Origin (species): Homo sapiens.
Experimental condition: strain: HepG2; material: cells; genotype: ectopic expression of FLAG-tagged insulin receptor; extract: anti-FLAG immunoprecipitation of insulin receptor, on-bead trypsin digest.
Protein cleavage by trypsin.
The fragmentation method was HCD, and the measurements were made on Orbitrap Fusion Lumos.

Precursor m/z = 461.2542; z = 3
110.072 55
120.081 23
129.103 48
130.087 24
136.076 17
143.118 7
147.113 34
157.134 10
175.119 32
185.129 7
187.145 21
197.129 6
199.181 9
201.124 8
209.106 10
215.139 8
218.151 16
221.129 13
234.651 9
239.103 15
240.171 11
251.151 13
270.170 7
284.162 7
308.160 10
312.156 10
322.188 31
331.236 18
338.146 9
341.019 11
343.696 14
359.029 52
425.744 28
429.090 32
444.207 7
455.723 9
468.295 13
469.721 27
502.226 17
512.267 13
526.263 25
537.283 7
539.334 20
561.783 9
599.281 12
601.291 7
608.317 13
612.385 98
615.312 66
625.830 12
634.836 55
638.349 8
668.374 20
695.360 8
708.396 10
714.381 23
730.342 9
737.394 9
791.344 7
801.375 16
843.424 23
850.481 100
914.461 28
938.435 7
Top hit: (+27.99)-VAVTVMDVAHLAK
Estimated confidence: very weak, 35%
Neutral mass: 1380.741 Da
Fragment matches: immonium H 110.072, y1-H2O+ 129.103, y1+ 147.113, internal-AHL 322.188, b9+ 914.461, b10++ 526.263, y1-NH3+ 130.087, b8+ 843.424, y5+ 539.334, y3+ 331.236, y2+ 218.151, y4+ 468.295, y4++ 234.651, y2-NH3+ 201.124, y5++ 270.170